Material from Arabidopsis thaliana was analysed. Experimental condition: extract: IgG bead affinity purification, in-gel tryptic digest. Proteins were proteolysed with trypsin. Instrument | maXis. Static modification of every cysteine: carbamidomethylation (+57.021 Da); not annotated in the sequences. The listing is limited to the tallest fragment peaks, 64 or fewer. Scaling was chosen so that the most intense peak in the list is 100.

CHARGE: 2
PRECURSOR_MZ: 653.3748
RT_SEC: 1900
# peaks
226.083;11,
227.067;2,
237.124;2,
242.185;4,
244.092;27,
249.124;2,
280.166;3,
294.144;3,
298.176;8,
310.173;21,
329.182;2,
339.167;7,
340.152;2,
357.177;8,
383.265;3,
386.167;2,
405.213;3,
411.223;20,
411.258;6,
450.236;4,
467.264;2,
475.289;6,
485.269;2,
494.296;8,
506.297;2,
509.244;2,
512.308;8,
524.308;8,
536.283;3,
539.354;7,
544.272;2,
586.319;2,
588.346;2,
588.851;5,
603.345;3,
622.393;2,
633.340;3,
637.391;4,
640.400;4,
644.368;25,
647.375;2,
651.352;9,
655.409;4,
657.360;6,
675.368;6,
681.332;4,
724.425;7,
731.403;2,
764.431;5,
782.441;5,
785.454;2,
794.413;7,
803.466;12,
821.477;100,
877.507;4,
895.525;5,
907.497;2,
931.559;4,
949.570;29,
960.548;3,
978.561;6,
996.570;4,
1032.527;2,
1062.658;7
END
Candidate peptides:
#1 ENIKPSLLTYK (99%)
Precursor error: +0.8 ppm; Matched intensity: 79%; Backbone bonds with an ion: 9 of 10; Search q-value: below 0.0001; Precursor neutral mass: 1304.735 Da
Peak identities: 821.477 -> y7 | 949.570 -> y8 | 244.092 -> b2 | 644.368 -> precursor-18^2+ | 310.173 -> y2 | 411.223 -> y3 | 803.466 -> y7-18 | 226.083 -> b2-18 | 512.308 -> internal PSLLT | 524.308 -> y4 | 357.177 -> b3 | 298.176 -> internal PSL | 1062.658 -> y9 | 724.425 -> y6 | 339.167 -> b3-18 | 411.258 -> internal PSLL | 475.289 -> y8^2+ | 978.561 -> b9-18 | 675.368 -> internal PSLLTY | 895.525 -> b8 | 588.851 -> y10^2+ | 764.431 -> b7-18 | 782.441 -> b7 | 242.185 -> internal IK | 637.391 -> y5 | 931.559 -> y8-18 | 996.570 -> b9 | 877.507 -> b8-18 | 280.166 -> internal PSL-18 | 485.269 -> b4 | 467.264 -> b4-18 | 329.182 -> a3 | 227.067 -> b2-17 | 506.297 -> y4-18 | 340.152 -> b3-17